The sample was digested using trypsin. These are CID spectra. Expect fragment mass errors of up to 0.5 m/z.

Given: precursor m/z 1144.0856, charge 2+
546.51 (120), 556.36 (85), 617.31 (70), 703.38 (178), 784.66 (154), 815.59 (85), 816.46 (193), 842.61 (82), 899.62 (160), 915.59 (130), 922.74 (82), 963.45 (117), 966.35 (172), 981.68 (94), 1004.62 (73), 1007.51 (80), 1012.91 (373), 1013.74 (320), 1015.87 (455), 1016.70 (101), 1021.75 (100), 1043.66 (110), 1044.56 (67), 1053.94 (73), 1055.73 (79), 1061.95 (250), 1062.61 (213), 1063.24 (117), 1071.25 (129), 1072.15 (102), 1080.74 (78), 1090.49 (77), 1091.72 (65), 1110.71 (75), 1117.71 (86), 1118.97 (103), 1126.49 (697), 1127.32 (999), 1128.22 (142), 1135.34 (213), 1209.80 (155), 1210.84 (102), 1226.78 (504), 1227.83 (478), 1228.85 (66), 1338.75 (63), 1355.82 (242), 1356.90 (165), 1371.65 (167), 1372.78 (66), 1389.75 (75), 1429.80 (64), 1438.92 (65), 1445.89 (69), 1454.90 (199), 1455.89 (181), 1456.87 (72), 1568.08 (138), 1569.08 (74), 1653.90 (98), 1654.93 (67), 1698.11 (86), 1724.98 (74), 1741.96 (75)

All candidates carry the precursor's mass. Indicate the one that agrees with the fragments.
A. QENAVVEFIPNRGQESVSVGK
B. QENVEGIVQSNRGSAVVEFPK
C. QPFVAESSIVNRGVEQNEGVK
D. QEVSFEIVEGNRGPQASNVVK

Option D, QEVSFEIVEGNRGPQASNVVK. b and y ion matches: 6 for A, 3 for B, 4 for C and 19 for D.

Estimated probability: 99%
Interpreted peaks: y12 1226.78; y12 13C 1227.83; y19²⁺ 1015.87; y13 1355.82; prec-H2O²⁺ 1135.34; y14 1454.90; b7-NH3 816.46; y14 13C 1455.89; b6-NH3 703.38; y18²⁺ 966.35; y13 13C 1356.90; y9 899.62; y12-NH3 1209.80; y15²⁺ 784.66; y15 1568.08; b8-NH3 915.59; b20²⁺ or y20-H2O²⁺ 1071.25; y5 546.51; b9-H2O 1043.66; y12-NH3 13C 1210.84; b19²⁺ 1021.75; b15-NH3 1653.90; b7-H2O 815.59; y8 842.61; y17²⁺ 922.74; y10 1055.73; b16 1741.96; y15 13C 1569.08; b16-NH3 1724.98; b13 1445.89; b15-NH3 13C 1654.93; y13-NH3 1338.75